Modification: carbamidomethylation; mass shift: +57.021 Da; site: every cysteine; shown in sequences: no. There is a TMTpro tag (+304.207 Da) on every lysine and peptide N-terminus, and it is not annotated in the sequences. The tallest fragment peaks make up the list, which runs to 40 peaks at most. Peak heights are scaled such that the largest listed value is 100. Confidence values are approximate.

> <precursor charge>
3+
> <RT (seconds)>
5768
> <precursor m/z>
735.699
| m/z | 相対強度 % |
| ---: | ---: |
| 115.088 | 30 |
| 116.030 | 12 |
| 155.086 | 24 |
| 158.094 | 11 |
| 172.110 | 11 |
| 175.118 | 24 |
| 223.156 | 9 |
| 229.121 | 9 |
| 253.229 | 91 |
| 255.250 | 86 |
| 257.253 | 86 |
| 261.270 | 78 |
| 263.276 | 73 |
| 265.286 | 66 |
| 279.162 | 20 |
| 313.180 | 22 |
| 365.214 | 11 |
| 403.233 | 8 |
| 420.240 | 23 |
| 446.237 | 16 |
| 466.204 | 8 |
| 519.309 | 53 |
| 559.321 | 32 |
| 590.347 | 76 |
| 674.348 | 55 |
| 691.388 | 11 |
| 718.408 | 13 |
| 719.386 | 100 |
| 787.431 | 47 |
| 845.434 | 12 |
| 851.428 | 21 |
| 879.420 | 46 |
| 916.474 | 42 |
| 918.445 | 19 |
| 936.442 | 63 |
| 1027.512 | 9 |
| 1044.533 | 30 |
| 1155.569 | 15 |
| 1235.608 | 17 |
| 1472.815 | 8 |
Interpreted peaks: y1 +R at 175.12; y4 +SSP at 446.24; y5 +L at 559.32; y6 +D at 674.35; y7 +L at 787.43; y8 +E at 916.47; y9 +Q at 1044.53; b1 +D at 420.24; b2 +V at 519.31; b3 +A at 590.35; b4 +E at 719.39; b5 +C at 879.42; b6 +G at 936.44; y1-NH3 at 158.09; y9-NH3 at 1027.51; y10-NH3 at 1155.57; a5 at 851.43
Candidates:
#1 DVAECGPQQELDLSSPR | 99%
Modified residues: only the fixed ones
Monoisotopic mass: 2204.0704 Da
Bonds covered: 13 of 16
Precursor neutral mass: 2204.075 Da

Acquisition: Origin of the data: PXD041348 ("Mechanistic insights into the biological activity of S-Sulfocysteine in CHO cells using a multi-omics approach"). Biological source: Cricetulus griseus. Sample conditions: run type: fraction series; strain: CHO-K1 GS; material: cells; extract: tryptic peptides, high pH reversed-phase fraction; fraction: fraction 1. Peptides were generated by digestion with trypsin. Spectra were acquired on timsTOF Pro.